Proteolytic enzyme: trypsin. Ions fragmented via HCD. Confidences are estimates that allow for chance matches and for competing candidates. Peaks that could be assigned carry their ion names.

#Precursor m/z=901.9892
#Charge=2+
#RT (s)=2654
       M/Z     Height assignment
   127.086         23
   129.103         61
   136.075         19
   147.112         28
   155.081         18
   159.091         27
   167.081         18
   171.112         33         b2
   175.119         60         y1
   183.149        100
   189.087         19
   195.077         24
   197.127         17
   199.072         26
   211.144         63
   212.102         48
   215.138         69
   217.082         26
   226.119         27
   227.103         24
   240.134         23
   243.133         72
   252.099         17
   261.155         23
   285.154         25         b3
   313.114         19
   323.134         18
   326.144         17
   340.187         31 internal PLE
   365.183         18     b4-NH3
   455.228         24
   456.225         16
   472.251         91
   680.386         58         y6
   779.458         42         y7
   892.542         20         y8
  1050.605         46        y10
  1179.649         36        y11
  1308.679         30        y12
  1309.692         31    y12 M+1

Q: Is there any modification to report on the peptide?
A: No modifications to list.

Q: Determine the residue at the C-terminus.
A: Arginine, symbol R.

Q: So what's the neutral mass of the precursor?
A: Take the m/z, subtract 1.00728, multiply what remains by 2, and you get 1801.964 Da.

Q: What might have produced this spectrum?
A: {"IGNPLEEGTLVGPLHTR": "confident, 99%"}

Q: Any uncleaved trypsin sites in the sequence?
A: Zero.

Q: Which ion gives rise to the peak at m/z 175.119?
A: The annotation at m/z 175.119 is y1, which stands for the last residue (R), charge 1+.